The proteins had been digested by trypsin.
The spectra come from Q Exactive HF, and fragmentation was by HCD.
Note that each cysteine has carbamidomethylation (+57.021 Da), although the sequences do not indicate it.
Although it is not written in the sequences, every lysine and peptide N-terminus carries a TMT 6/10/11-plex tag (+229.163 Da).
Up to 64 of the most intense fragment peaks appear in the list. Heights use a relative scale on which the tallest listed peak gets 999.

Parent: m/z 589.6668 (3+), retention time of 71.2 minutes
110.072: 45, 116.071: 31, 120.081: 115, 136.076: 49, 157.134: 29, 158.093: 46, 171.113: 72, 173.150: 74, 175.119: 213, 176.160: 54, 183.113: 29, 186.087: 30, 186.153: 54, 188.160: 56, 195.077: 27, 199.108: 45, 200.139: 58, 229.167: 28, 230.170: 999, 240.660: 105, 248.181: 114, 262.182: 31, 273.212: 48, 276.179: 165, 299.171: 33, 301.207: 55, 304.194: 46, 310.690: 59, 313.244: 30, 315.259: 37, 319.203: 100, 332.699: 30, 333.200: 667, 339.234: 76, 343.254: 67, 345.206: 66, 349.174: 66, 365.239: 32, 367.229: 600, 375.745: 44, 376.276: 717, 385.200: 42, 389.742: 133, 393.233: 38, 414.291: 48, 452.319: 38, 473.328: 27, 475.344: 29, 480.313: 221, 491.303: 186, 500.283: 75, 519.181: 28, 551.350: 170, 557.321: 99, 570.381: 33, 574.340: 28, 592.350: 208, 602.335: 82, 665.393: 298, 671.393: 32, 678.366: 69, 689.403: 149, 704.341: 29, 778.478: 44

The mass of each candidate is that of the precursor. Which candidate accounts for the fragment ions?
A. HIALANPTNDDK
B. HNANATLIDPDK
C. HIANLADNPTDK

C; HIANLADNPTDK. Ion types: b and y; matched: 7 for A, 3 for B and 14 for C.

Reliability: almost certain, 99%
Interpreted peaks:
immonium H 110.072
AN-CO internal 158.093
PT-CO internal 171.113
AN internal 186.087
PT internal 199.108
cleaved tag 230.170
b2^2 240.660
b3^2 276.179
IAN internal 299.171
b4^2 333.200
a1 339.234
y4^2 345.206
b1 367.229
y1 376.276
b5^2 389.742
a2 452.319
b2 480.313
y2 491.303
b3 551.350
y3-H2O 574.340
y3 592.350
b4 665.393
y4-H2O 671.393
y4 689.403
b5 778.478